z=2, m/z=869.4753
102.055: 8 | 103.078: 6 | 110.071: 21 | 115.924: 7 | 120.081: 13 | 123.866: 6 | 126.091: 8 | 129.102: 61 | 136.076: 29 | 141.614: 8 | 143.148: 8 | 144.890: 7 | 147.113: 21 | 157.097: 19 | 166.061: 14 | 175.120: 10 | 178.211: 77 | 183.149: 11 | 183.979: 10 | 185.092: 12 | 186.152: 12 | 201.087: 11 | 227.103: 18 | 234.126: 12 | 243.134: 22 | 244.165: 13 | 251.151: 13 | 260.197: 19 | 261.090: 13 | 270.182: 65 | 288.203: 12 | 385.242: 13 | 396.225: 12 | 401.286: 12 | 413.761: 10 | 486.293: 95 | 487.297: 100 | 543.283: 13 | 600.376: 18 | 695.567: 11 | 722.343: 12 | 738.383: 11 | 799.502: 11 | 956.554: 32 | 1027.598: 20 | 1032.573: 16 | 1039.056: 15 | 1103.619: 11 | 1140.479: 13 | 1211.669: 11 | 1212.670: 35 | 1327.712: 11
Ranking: not identified
Neutral mass: 1736.936 Da

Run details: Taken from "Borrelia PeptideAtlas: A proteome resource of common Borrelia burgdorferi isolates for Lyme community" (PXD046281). The biological material was derived from Borreliella burgdorferi. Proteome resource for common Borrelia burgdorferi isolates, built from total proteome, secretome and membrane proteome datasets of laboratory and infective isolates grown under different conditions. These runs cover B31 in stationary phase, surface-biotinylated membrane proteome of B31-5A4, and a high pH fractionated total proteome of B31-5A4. Sample details: run type: fraction series; strain: B31-5A4; extract: total proteome, high pH reversed-phase fractionation; fraction: fraction 2.